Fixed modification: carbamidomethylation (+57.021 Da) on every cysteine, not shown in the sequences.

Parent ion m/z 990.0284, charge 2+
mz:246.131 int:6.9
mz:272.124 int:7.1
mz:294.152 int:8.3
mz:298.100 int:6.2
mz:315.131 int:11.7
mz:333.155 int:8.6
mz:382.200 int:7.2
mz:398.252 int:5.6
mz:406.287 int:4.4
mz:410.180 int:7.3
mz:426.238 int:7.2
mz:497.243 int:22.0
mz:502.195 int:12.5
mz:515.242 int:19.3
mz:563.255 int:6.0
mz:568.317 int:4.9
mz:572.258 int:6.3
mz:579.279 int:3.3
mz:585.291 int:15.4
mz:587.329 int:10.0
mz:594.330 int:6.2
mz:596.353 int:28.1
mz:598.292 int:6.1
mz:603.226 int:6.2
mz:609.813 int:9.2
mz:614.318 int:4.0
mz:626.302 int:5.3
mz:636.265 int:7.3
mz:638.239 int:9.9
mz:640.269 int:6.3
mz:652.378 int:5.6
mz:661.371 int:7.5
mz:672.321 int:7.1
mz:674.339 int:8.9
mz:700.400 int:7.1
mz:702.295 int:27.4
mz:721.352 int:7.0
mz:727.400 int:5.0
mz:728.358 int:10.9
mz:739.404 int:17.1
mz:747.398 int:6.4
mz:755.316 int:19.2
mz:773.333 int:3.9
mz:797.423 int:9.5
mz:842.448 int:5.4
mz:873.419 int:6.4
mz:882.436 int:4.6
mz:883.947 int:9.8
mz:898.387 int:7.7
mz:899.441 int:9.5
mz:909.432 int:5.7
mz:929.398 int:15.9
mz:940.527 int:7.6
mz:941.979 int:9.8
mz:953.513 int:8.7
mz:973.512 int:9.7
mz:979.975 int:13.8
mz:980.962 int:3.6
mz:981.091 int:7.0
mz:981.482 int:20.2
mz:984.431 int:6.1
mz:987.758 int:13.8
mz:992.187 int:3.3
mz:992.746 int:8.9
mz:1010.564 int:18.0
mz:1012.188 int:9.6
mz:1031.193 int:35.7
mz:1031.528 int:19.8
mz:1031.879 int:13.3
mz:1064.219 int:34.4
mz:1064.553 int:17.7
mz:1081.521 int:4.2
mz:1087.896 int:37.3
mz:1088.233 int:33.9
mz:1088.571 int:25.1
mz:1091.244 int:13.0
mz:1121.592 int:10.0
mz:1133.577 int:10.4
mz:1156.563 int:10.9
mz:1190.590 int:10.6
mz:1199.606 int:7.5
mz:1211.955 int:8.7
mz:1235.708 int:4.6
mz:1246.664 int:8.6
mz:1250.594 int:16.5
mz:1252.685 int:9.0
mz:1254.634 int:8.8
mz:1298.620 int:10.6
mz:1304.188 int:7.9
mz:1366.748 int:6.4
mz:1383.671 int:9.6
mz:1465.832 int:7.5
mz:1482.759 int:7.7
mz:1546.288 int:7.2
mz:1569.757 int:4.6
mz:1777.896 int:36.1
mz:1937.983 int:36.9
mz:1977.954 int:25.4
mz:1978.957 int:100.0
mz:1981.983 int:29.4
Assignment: ANETVVINQALSSGSFTLK
Estimated probability: 90%
Calculated monoisotopic mass: 1978.0371 Da; Precursor mass error: +2.6 ppm; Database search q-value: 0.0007; Source protein: Outer membrane receptor proteins, mostly Fe transport (SAMN05444388_11167, A0A1M5TDB9); Position in protein: 91-109; Species: Flavobacterium johnsoniae
Ions assigned: 652.378 (y6) | 739.404 (y7) | 1010.564 (y10) | 1252.685 (y12) | 315.131 (b3) | 515.242 (b5) | 614.318 (b6) | 727.400 (b7) | 1121.592 (y11-17) | 298.100 (b3-17) | 497.243 (b5-18)

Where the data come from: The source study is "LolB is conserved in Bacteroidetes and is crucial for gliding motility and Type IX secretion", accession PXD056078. The analysed material came from Flavobacterium johnsoniae. Enzyme used for proteolysis: trypsin. The instrument used was timsTOF Pro.